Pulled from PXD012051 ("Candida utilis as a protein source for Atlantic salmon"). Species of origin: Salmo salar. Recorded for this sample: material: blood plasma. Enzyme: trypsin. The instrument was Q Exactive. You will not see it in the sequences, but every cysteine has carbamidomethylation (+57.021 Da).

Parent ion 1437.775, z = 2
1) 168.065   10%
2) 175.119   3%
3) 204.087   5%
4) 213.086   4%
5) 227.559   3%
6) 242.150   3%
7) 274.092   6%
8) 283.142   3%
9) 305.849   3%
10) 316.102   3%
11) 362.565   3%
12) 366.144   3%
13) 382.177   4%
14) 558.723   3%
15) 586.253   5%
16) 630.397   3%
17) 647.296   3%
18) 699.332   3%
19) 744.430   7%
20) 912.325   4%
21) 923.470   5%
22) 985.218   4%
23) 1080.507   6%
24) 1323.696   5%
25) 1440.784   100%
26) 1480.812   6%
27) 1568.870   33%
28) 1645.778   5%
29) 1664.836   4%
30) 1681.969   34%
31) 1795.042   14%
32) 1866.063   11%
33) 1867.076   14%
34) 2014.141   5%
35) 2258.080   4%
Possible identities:
1. IDLQNDYFAIIKPETQQINTVALAR (confidence 90%)
Theoretical neutral mass: 2873.5287 Da | Explained intensity: 73% | Backbone bonds with an ion: 10 of 24 | Observed mass: 2873.535 Da
Labelled peaks: y13 = 1440.784 | y15 = 1681.969 | y14 = 1568.870 | y16 = 1795.042 | y17 isotope = 1867.076 | y17 = 1866.063 | y7 = 744.430 | b9 = 1080.507 | y23++ = 1323.696 | internal-YFA = 382.177 | y6 = 630.397 | b6 = 699.332 | internal-LQ = 242.150 | y1 = 175.119